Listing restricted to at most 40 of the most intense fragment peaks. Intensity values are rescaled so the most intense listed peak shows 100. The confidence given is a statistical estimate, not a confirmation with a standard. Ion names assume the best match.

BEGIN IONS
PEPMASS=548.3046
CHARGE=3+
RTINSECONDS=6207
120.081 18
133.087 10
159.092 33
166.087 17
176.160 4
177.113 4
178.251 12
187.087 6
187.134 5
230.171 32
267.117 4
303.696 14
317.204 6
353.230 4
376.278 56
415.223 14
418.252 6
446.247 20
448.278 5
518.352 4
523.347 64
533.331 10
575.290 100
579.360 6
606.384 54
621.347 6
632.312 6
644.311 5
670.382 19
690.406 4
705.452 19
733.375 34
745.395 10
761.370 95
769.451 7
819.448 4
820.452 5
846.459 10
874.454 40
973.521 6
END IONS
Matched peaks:
mz,ion
120.08,imm. F
159.09,imm. W
230.17,whole tag
317.20,b1+
376.28,y1+
418.25,a2+
446.25,b2+
523.35,y2+
575.29,b3+
606.38,y3-CH4SO+
670.38,y3+
705.45,y4-CH4SO+
733.38,a4+
761.37,b4+
769.45,y4+
846.46,a5+
874.45,b5+
973.52,b6+
Candidates:
1) [TMT6plex]-SEEWLVM[Oxidation]FK[TMT6plex] (confidence 0.99)
Mods: a TMT 6/10/11-plex tag on the N-terminus, oxidation on M7 and a TMT 6/10/11-plex tag on K9 | Elemental formula: C71[13C]8H121N13[15N]2O20S | Monoisotopic mass: 1641.8842 Da | Precursor error: +4.7 ppm | Matched intensity: 79%

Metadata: Derived from Desulfitobacterium hafniense DCB-2. Recorded for this sample: strain: DCB-2; material: cells; extract: OFF-Gel peptide fraction; fraction: 02. Protease: trypsin. Instrument: Orbitrap Fusion Lumos; fragmentation: HCD.